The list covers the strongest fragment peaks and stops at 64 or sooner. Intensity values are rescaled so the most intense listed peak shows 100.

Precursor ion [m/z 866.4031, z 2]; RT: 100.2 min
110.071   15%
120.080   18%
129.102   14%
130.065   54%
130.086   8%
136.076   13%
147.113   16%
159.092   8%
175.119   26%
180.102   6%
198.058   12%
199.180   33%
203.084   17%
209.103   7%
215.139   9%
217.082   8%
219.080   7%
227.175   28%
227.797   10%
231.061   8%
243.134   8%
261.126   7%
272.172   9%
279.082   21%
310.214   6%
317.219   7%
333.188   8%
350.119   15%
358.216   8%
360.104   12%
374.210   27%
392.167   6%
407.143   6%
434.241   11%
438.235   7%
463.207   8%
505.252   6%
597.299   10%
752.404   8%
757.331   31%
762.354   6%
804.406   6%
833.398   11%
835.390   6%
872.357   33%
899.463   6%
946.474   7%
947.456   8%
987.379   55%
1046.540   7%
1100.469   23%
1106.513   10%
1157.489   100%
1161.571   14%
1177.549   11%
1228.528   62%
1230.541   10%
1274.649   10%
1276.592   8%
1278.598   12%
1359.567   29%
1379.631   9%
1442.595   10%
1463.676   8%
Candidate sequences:
1. LLMM[Oxidation]AGIDNC[Carbamidomethyl]YTSAR: weak
2. LLM[Oxidation]MAGIDNC[Carbamidomethyl]YTSAR: very weak
Protein's organism: Mus musculus
Identified fragments for the leading candidate: {"199.180": "a2", "757.331": "y6", "227.175": "b2", "175.119": "y1", "136.076": "immonium Y", "597.299": "y5", "358.216": "b3", "333.188": "y3", "505.252": "b4"}

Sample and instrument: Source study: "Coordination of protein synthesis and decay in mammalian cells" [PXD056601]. The sample was obtained from Mus musculus. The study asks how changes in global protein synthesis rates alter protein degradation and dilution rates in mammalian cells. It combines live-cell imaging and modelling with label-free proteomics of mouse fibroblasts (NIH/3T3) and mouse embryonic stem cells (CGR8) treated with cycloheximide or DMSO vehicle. The proteins were cleaved with trypsin. Data were collected with HCD fragmentation on Orbitrap Exploris 480.